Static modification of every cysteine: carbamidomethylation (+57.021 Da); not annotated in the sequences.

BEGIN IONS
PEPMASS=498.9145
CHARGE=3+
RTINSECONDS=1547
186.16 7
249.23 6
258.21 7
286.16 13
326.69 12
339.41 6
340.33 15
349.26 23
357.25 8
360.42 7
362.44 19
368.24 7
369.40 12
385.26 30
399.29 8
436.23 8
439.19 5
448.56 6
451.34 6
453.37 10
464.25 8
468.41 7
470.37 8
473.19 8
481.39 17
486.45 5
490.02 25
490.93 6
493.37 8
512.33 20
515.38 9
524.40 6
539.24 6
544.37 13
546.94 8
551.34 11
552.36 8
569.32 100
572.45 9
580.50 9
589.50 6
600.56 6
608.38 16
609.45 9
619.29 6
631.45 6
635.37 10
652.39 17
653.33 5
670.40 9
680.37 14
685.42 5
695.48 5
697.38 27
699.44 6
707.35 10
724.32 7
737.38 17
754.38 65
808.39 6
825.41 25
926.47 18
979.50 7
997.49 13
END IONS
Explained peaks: y3+ = 349.26, y4+ = 512.33, y6+ = 697.38, y7+ = 754.38, y8+ = 825.41, y10+ = 997.49, b3+ = 286.16, b4+ = 385.26, b7+ = 670.40, y6-NH3+ = 680.37, y7-NH3+ = 737.38, y8-NH3+ = 808.39, y10-H2O+ = 979.50, b4-NH3+ = 368.24, b7-H2O++ = 326.69, b8-H2O++ = 362.44, b13-H2O++ = 608.38, a3+ = 258.21, a4+ = 357.25, b6-H2O+ or y5-H2O+ = 551.34, y5+ or b6+ = 569.32, y9+ or b10+ = 926.47
Proposed peptide: NGNVIATAGQGYSSR
How sure: near certain, 99%
Monoisotopic mass: 1493.7223 Da | Share of listed intensity explained: 57% | Backbone bonds with an ion: 8 of 14 | Precursor neutral mass: 1493.722 Da

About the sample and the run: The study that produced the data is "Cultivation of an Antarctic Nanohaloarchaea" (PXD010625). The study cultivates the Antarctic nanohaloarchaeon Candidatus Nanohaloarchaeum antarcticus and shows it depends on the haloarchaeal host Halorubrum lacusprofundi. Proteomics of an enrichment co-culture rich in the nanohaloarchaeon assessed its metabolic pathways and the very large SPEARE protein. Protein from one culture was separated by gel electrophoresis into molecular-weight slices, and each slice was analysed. Conditions of this sample: run type: fraction series; organism: Candidatus Nanohaloarchaeum antarcticus with Halorubrum lacusprofundi (enrichment co-culture); material: cells (whole cell protein extract); extract: SDS-PAGE gel slice, in-gel trypsin digest; fraction: gel slice 95-175 kDa. Proteins were digested with trypsin. Spectrometer: Orbitrap Fusion Lumos. The fragment scans are low resolution (about ±0.5 m/z).